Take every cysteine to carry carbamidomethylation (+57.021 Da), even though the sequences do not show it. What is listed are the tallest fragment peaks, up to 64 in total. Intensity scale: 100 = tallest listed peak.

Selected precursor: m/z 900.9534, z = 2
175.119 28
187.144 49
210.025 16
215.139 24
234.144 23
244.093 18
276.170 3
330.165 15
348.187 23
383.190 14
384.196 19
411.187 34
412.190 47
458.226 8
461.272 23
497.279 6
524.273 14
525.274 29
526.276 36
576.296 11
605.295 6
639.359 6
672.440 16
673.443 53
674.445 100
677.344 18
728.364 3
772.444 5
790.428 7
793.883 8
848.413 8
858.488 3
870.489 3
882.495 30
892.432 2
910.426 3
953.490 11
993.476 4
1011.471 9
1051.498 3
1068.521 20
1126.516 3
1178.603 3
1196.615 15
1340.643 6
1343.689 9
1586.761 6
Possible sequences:
* TIDQFKDYITDLNSK (prob. 99%)
Modifications: none
Elemental formula: C80H125N19O28
Theoretical neutral mass: 1799.8941 Da
Precursor mass error: -1.1 ppm
Intensity explained: 39%
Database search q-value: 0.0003
Protein: Apolipoprotein Ea (apoea, A0A1S3M355)
Location: 34-48
Measured neutral mass: 1799.892 Da
Order not fixed by the main ion series: T1-I2, S14-K15
Matched peaks:
187.144,a2
215.139,b2
234.144,y2
330.165,b3
348.187,y3
458.226,b4
461.272,y4
576.296,y5
605.295,b5
677.344,y6
790.428,y7
793.883,y13++
848.413,b7
892.432,precursor-NH3++
953.490,y8
993.476,b8-H2O
1011.471,b8
1051.498,y9-NH3
1068.521,y9
1178.603,y10-H2O
1196.615,y10
1340.643,b11
1343.689,y11
1586.761,y13

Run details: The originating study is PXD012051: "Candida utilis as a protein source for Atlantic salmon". This one is from Salmo salar. Recorded for this sample: material: blood plasma. enzyme=trypsin. Acquisition instrument: Q Exactive.